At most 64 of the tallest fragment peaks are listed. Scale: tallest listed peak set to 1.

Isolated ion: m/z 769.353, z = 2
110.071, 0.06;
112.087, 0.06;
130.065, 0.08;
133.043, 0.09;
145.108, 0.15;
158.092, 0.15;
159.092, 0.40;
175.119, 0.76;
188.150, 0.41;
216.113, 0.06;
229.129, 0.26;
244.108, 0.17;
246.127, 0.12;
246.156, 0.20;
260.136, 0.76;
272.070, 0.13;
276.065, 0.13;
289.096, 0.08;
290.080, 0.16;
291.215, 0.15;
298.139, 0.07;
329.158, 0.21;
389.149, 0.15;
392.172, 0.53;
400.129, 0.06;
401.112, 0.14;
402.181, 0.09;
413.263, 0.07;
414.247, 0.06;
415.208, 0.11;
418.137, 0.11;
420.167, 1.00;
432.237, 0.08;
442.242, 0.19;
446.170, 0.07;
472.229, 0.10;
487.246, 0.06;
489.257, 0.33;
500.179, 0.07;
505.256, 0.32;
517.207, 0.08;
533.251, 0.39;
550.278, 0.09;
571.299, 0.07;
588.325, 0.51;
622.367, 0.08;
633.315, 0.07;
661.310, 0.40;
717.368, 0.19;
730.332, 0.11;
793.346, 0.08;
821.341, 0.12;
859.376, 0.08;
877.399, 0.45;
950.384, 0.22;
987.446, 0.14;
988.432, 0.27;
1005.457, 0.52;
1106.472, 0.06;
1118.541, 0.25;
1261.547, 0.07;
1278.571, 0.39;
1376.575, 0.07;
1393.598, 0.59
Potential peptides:
#1 [iTRAQ4plex]-DC[Carbamidomethyl]IQC[Carbamidomethyl]EVGWAR (prob. 99%)
PTMs: an iTRAQ 4-plex tag on the N-terminus, carbamidomethylation on C2 and carbamidomethylation on C5 | Elemental formula: C61[13C]3H100N19[15N]O20S2 | Bond coverage: 10 of 10 | Protein: Protein disulfide isomerase Creld2 (Creld2, Q9CYA0) | Protein positions: 211-221 | Organism: Mus musculus | Neutral mass: 1536.691 Da | Order not shown by the fragments: none
Assignments: 112.087 = Imm-R-NH3 | 133.043 = Imm-C(cam) | 145.108 = intact tag | 158.092 = y_1-NH3 | 159.092 = Imm-W | 175.119 = y_1 | 216.113 = internal GW-CO | 229.129 = y_2-NH3 | 244.108 = internal GW | 246.156 = y_2 | 260.136 = b_1 | 272.070 = internal C[Carbamidomethyl]E-H2O | 289.096 = internal QC[Carbamidomethyl] | 290.080 = internal C[Carbamidomethyl]E | 389.149 = internal C[Carbamidomethyl]EV | 392.172 = a_2 | 400.129 = internal QC[Carbamidomethyl]E-H2O | 402.181 = internal C[Carbamidomethyl]IQ | 415.208 = y_3-NH3 | 418.137 = internal QC[Carbamidomethyl]E | 420.167 = b_2 | 432.237 = y_3 | 446.170 = internal C[Carbamidomethyl]EVG | 472.229 = y_4-NH3 | 489.257 = y_4 | 505.256 = a_3 | 517.207 = internal QC[Carbamidomethyl]EV | 533.251 = b_3 | 571.299 = y_5-NH3 | 588.325 = y_5 | 633.315 = a_4 | 661.310 = b_4 | 717.368 = y_6 | 793.346 = a_5 | 821.341 = b_5 | 877.399 = y_7 | 950.384 = b_6 | 987.446 = y_8-H2O | 988.432 = y_8-NH3 | 1005.457 = y_8 | 1106.472 = b_8 | 1118.541 = y_9 | 1261.547 = y_10-NH3 | 1278.571 = y_10

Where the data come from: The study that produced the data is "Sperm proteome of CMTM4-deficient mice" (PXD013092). The specimen is from Mus musculus. Sample conditions: material: sperm; itraq mix: Cmtm4 knockout and wild type. Digestion protease: trypsin. Run on Q Exactive.